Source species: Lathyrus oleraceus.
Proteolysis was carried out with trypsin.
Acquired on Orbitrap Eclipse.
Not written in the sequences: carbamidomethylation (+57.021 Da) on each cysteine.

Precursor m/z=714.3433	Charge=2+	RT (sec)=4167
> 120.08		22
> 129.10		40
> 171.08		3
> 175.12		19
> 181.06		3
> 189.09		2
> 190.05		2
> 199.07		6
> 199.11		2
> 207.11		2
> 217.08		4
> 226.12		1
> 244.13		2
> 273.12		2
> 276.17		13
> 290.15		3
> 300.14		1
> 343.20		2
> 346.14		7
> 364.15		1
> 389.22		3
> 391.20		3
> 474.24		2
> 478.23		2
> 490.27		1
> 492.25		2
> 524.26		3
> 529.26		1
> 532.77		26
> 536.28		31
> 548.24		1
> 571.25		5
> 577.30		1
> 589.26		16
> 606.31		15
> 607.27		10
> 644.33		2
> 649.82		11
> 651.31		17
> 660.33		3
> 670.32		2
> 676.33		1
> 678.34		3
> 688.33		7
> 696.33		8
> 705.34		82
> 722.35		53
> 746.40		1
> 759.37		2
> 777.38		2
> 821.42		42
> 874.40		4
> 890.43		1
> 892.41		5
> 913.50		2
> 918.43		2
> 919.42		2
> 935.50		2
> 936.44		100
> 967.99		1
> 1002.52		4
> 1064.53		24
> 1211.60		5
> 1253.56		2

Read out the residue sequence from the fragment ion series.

Precursor record: m/z 714.3433 | charge 2+ | neutral mass 1426.672 Da.

Here is the y series, read from the C-terminus and starting from water plus a proton (19.018):
y1 175.12: +156.10 = R
y2 290.15: +115.03 = D
y3 389.22: +99.07 = V
y4 536.28: +147.06 = F
y5 651.31: +115.03 = D
y6 722.35: +71.04 = A
y7 821.42: +99.07 = V
y8 936.44: +115.02 = D
y9 1064.53: +128.09 = K
y10 1211.60: +147.07 = F
Interval from the last y ion to the full peptide (MH+): 216.08 = a gap that fits D + T, or E + S (order open)

b series (read from the N-terminus; start 1.007, a proton):
b2 217.08: +216.07 = a gap that fits D + T, or E + S (order open)
b3 364.15: +147.07 = F
b4 492.25: +128.10 = K
b5 607.27: +115.02 = D
b7 777.38: +170.11 = a gap that fits A + V, or G + L/I (order open)
b8 892.41: +115.03 = D
b? 1253.56: +361.15 = residues not identified by this step
Remaining mass between the last b ion and MH+ - H2O: 156.11 = R

That gives (216.07 Da)FKDVADFVDR; these steps do not settle the rest.

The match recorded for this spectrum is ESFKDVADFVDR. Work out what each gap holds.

Gap 216.07 -> ES (216.075)
Peptide mass: 1426.673 Da (calculated).

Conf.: very strong
Assigned peaks: y8 (936.44), parent-H2O^2 (705.34), y6 (722.35), y7 (821.42), y4 (536.28), y9^2 (532.77), y9 (1064.53), imm F (120.08), y1 (175.12), y5 (651.31), b5-H2O (589.26), y10^2 (606.31), int(FK) (276.17), y11^2 (649.82), b5 (607.27), b6-H2O (688.33), b3-H2O (346.14), b2-H2O (199.07), y10 (1211.60), b8 (892.41), b2 (217.08), b8-H2O (874.40), y3 (389.22), y9-NH3^2 (524.26), y2 (290.15), int(FKD) (391.20), y2-NH3 (273.12), b4-H2O (474.24), a2 (189.09), b11 (1253.56), b4 (492.25), b7-H2O (759.37), b7 (777.38), y8-NH3 (919.42), int(SFKD) (478.23), y8-H2O (918.43), int(KD) (244.13), int(KDV) (343.20), b3 (364.15), int(FKDV) (490.27)